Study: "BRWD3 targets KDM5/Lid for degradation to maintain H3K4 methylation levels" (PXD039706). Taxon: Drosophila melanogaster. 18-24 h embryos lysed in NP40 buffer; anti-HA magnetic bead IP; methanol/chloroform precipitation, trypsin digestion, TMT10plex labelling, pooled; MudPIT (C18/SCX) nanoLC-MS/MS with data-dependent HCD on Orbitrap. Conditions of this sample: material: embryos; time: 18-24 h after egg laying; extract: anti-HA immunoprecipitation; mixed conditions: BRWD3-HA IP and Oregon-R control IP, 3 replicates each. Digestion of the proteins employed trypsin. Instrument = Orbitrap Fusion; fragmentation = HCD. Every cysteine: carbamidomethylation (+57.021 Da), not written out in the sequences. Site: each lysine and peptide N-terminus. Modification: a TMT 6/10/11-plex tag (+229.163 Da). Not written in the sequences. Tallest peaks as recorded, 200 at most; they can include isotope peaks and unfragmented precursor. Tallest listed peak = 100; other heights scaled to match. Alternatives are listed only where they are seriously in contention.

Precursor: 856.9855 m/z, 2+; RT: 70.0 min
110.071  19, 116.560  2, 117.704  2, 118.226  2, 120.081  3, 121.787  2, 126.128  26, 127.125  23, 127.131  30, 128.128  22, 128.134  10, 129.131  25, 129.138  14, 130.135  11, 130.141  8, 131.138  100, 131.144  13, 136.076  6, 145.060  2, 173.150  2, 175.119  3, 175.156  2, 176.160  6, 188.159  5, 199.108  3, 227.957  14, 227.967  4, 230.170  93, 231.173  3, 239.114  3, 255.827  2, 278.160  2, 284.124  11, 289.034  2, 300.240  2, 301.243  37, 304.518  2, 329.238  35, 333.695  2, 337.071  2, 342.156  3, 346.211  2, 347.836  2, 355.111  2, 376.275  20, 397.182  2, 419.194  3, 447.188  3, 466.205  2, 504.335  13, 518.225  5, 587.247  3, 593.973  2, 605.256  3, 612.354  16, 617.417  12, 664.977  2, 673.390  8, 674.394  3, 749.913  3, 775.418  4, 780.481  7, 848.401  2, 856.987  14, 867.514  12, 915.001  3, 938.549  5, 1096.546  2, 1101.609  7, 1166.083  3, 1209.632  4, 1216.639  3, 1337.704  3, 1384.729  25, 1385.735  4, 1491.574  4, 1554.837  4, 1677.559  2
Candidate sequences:
  VPADYASYLQK, 99%
Mods: only the fixed ones
Molecular formula: C74[13C]8H127N15[15N]2O22
Precursor mass error: +0.8 ppm
Matched intensity: 81%
Bonds covered: 9 of 10
Protein match: Serine protease grass (grass, Q9VB68)
Precursor neutral mass: 1711.956 Da
Residues the ladder does not order: P2-A3
Ions assigned:
126.128: tag reporter
127.125: tag reporter
127.131: tag reporter
128.128: tag reporter
128.134: tag reporter
129.131: tag reporter
129.138: tag reporter
130.135: tag reporter
130.141: tag reporter
131.138: tag reporter
131.144: tag reporter
136.076: immonium Y
230.170: whole tag
231.173: whole tag isotope
284.124: PAD internal
301.243: a1
329.238: b1
376.275: y1
447.188: PADY internal
504.335: y2
518.225: PADYA internal
605.256: PADYAS internal
612.354: b4
617.417: y3
775.418: b5
780.481: y4
856.987: parent++
867.514: y5
938.549: y6
1096.546: b8
1101.609: y7
1209.632: b9
1216.639: y8
1384.729: y10
1385.735: y10 isotope